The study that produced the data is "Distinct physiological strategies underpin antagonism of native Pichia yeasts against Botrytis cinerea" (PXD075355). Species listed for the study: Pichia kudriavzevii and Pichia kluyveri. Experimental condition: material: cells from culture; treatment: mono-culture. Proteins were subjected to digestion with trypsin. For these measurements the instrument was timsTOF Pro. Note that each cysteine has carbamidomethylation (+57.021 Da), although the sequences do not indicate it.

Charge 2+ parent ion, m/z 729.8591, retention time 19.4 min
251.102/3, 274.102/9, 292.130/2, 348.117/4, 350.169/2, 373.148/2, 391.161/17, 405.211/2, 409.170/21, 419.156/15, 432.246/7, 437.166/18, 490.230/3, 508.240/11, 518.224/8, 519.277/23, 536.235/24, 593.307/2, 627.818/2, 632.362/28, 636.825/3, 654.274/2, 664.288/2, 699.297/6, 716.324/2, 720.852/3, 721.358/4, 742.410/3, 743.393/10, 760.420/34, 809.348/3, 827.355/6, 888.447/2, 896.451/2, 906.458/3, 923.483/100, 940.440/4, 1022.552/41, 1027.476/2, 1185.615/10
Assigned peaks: y4+ (432.246), y5+ +S (519.277), y6+ +L (632.362), y7+ +Q (760.420), y8+ +Y (923.483), y9+ +V (1022.552), y10+ +Y (1185.615), y10++ (593.307), y11++ +S (636.825), b3+ +ADS (274.102), b4+ +Y (437.166), b5+ +V (536.235), b6+ +Y (699.297), b7+ +Q (827.355), b8+ +L (940.440), b9+ +S (1027.476), y7-H2O+ (742.410), y7-NH3+ (743.393), y8-NH3+ (906.458), y11-H2O++ (627.818), b4-H2O+ (419.156), b5-H2O+ (518.224), b7-H2O+ (809.348), a4+ (409.170), a5+ (508.240), precursor-H2O++ (720.852), SY internal (251.102), YQ internal (292.130), SYV internal (350.169), YQL internal (405.211), precursor-H2O++ M+1 (721.358)
Top candidate: ADSYVYQLSGDIK (firm, 99%)
Modifications: none | Chemical formula: C65H99N15O23 | Calculated mass: 1457.7038 Da | Intensity explained: 92% | Backbone bonds with an ion: 8 of 12 | Organism: Pichia kluyveri | Measured neutral mass: 1457.704 Da